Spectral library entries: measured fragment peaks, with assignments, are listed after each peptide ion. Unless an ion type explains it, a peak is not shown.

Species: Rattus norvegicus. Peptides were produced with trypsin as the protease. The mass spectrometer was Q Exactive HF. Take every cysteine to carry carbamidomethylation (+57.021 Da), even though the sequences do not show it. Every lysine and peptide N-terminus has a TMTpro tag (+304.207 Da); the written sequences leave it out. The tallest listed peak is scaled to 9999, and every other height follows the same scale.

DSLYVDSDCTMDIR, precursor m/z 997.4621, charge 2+
136.076|184 <immonium Y>;158.092|211 <y1-17>;175.119|1887 <y1>;271.177|421 <y2-17>;288.203|9999 <y2>;
305.214|310 <whole tag>;386.203|171 <y3-17>;403.230|242 <y3>;420.241|1848 <b1>;479.278|175 <a2>;
507.273|1001 <b2>;508.152|224 <int. DCTM>;592.363|557 <a3>;620.358|1622 <b3>;635.319|280 <y5>;
755.425|505 <a4>;778.322|224 <y6-17>;783.421|2444 <b4>;795.349|4233 <y6>;854.494|177 <a5>;
882.489|1444 <b5>;910.375|300 <y7>;979.394|169 <y8-18>;988.456|554 <prec-18^2+>;1084.548|197 <b7>;
1095.410|158 <y9-17>;1112.436|1007 <y9>;1199.576|1225 <b8>;1211.505|831 <y10>;1359.606|199 <b9>;
1374.567|1001 <y11>;1487.654|429 <y12>;1574.684|3049 <y13>;1688.709|416 <b12-18>;1706.722|1426 <b12>
Reliability: 0.99